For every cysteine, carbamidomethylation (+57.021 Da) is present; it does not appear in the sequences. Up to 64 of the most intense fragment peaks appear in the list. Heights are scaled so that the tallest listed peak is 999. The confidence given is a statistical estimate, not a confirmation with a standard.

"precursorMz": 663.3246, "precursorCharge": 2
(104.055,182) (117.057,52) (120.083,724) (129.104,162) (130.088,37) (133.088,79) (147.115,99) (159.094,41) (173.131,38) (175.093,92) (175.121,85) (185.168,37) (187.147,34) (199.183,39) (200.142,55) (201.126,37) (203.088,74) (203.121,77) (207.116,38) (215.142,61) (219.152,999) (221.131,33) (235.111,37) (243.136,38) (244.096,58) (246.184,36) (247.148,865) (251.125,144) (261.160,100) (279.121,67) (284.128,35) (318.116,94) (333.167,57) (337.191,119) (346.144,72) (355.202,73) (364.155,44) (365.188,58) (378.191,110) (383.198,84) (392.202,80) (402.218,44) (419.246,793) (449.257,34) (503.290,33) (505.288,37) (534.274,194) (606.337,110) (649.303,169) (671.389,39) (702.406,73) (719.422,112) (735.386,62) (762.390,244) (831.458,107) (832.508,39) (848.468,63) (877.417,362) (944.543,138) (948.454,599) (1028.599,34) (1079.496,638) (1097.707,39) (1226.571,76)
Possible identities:
1. VFMADLDDPFR - 0.99
Formula: C60H88N14O18S
Calculated mass: 1324.6122 Da
Precursor mass error: +16.9 ppm
Matched intensity: 71%
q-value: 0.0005
Identified fragments: 104.055 imm. M; 120.083 imm. F; 175.093 int(MA-CO); 175.121 y1; 203.088 int(MA); 219.152 a2; 247.148 b2; 251.125 int(FM-CO); 279.121 int(FM); 318.116 int(MAD); 378.191 b3; 402.218 y3-NH3; 419.246 y3; 534.274 y4; 649.303 y5; 762.390 y6; 877.417 y7; 948.454 y8; 1079.496 y9; 1226.571 y10

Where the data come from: Sample conditions: material: bacterial cells; medium: meat simulation medium; time: exponential growth phase. For digestion, trypsin was used. Acquired on Q Exactive HF-X with HCD.